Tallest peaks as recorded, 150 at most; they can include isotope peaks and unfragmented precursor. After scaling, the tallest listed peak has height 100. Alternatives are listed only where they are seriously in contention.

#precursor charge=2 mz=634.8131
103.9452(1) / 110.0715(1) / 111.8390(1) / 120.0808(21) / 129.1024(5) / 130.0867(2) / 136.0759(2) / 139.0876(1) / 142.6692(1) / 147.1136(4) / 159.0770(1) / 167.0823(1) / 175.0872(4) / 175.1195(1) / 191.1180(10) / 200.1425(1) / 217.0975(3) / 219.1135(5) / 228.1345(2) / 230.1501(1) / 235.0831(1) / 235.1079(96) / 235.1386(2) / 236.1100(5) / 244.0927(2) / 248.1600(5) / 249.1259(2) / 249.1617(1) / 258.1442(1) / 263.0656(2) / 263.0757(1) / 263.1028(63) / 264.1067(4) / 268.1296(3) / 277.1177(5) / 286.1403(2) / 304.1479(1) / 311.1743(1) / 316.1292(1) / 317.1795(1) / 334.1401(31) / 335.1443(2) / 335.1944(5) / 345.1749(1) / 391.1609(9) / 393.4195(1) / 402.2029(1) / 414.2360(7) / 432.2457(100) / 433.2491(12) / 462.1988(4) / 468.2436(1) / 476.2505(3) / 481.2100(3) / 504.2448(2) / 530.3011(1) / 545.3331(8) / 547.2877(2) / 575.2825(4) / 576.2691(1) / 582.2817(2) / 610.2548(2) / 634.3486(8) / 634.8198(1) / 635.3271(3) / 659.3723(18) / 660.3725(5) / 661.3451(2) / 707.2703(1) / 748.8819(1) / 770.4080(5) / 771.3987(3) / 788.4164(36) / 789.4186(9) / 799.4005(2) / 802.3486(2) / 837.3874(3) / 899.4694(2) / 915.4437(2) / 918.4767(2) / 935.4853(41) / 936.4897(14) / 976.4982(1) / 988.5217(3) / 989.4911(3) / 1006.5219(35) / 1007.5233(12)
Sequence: DFAFENIPSTK [99%]
Molecular formula: C58H85N13O19 | Calculated monoisotopic mass: 1267.6085 Da | Protein match: Nicotinamide mononucleotide adenylyltransferase (Celly_2735, F0RAI9) | Position in protein: 8-18 | Species: Cellulophaga lytica | Observed mass: 1267.612 Da | Residues the ladder does not order: D1-F2
Peaks accounted for:
147.1136,y(1) +K
248.1600,y(2) +T
335.1944,y(3) +S
432.2457,y(4) +P
545.3331,y(5) +I
659.3723,y(6) +N
788.4164,y(7) +E
935.4853,y(8) +F
468.2436,y(8)(2+)
1006.5219,y(9) +A
263.1028,b(2) +DF
334.1401,b(3) +A
481.2100,b(4) +F
610.2548,b(5) +E
837.3874,b(7) +NI
129.1024,y(1)-18
130.0867,y(1)-17
230.1501,y(2)-18
317.1795,y(3)-18
414.2360,y(4)-18
770.4080,y(7)-18
771.3987,y(7)-17
988.5217,y(9)-18
989.4911,y(9)-17
316.1292,b(3)-18
707.2703,b(6)-17
235.1079,a(2)
191.1180,int(FA-28)
219.1135,int(FA)
228.1345,int(NI)
244.0927,int(EN)
249.1259,int(FE-28)
268.1296,int(PST-18)
277.1177,int(FE)
286.1403,int(PST)
391.1609,int(FEN)
462.1988,int(AFEN)
504.2448,int(FENI)
120.0808,imm(F)
236.1100,a(2)+i
249.1617,y(2)+i
264.1067,b(2)+i
335.1443,b(3)+i
433.2491,y(4)+i
660.3725,y(6)+i
789.4186,y(7)+i
936.4897,y(8)+i
1007.5233,y(9)+i

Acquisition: Species in the dataset: Cellulophaga lytica and Pseudosulfitobacter pseudonitzschiae. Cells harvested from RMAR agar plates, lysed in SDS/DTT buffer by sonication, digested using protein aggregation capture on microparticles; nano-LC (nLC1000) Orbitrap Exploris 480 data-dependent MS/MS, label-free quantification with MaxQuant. Digestion: trypsin. Spectra were acquired by HCD fragmentation; the instrument was Orbitrap Exploris 480.